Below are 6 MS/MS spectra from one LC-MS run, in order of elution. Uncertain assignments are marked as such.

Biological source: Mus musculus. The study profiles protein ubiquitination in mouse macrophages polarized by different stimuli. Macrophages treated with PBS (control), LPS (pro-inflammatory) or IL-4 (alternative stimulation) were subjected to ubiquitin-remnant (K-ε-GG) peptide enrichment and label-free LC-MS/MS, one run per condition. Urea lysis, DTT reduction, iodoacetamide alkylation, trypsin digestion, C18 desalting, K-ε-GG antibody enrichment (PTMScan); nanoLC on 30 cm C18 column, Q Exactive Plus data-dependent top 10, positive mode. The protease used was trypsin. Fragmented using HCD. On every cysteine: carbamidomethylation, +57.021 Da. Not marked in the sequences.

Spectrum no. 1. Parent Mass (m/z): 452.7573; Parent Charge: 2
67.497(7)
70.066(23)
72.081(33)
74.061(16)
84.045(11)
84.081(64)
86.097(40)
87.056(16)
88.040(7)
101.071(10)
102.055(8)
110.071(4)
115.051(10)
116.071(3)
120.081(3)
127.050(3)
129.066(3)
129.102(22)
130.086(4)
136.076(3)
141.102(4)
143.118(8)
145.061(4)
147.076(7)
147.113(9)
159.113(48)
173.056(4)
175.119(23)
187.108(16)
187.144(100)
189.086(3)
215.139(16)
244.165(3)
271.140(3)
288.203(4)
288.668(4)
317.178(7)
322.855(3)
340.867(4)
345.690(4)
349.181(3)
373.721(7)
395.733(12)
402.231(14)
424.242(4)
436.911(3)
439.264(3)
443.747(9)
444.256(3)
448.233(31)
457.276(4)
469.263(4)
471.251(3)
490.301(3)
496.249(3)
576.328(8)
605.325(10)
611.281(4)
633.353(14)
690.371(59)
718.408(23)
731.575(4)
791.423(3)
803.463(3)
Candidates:
- TLK[GG]TEAK | very low
Marked peaks: 147.113 is y1 +K | 448.233 is y4 +TEA | 690.371 is y5 +K[GG] | 345.690 is y5^2 | 803.463 is y6 +L | 402.231 is y6^2 | 215.139 is b2 +TL | 457.276 is b3 +K[GG] | 129.102 is y1-18 | 130.086 is y1-17 | 439.264 is b3-18 | 74.061 is a1 | 187.144 is a2 | 443.747 is precursor-18^2 | 84.045 is imm(E-18) | 84.081 is imm(K-17) | 86.097 is imm(L/I) | 102.055 is imm(E)

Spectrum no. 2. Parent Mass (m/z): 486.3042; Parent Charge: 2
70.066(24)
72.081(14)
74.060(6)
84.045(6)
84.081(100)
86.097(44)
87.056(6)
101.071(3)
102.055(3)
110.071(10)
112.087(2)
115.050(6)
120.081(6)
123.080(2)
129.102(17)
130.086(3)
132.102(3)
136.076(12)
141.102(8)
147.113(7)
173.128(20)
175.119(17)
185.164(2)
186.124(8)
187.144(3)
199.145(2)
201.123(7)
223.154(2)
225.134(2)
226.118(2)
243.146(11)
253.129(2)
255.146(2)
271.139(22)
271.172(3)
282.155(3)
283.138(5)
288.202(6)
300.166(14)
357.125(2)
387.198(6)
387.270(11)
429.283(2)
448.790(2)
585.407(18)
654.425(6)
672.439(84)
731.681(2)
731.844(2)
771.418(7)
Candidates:
- GK[GG]SVVVLR | medium
Marked peaks: 175.119 is y1 +R | 288.202 is y2 +L | 387.270 is y3 +V | 585.407 is y5 +VV | 672.439 is y6 +S | 300.166 is b2 +GK[GG] | 387.198 is b3 +S | 654.425 is y6-18 | 448.790 is y7-18^2 | 282.155 is b2-18 | 283.138 is b2-17 | 199.145 is VV internal | 72.081 is imm(V) | 86.097 is imm(L/I) | 112.087 is imm(R-17)

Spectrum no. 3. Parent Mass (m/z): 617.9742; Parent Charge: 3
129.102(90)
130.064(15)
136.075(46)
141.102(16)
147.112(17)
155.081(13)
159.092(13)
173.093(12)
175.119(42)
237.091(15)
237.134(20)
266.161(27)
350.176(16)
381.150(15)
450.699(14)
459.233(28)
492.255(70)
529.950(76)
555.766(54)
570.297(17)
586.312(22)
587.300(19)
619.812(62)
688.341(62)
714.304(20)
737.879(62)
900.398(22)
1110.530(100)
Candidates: no reliable match

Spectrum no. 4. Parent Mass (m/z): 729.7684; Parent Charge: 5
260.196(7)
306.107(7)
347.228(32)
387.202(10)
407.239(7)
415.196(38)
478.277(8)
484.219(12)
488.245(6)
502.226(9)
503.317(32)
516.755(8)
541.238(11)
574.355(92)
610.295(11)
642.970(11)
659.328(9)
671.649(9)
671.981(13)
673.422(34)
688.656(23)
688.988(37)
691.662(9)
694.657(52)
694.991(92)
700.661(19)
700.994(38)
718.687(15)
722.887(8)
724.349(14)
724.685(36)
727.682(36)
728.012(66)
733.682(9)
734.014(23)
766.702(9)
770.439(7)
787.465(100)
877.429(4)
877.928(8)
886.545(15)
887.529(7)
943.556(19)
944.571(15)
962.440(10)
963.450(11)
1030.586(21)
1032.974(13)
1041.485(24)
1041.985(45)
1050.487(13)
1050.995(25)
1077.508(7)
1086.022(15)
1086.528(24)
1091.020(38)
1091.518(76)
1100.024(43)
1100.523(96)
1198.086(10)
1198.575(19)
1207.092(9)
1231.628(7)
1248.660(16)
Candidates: no confident match

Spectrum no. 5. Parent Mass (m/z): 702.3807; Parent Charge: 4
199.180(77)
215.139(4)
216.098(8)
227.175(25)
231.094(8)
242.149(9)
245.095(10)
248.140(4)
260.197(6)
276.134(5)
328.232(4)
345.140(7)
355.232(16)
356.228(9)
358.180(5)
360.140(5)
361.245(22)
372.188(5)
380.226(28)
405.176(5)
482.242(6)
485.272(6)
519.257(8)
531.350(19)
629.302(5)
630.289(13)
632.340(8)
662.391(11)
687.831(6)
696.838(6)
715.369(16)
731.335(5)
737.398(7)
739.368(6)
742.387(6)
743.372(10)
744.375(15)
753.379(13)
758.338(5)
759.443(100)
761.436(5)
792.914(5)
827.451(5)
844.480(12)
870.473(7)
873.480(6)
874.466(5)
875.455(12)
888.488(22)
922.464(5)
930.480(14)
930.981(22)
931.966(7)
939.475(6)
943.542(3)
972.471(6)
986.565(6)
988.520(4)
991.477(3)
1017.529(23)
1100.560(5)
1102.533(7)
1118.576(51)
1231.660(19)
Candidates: unassigned

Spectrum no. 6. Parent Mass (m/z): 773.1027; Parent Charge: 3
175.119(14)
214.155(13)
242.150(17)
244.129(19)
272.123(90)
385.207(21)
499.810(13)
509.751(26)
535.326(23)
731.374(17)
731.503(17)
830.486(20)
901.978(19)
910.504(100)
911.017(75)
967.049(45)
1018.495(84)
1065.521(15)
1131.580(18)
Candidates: no peptide assigned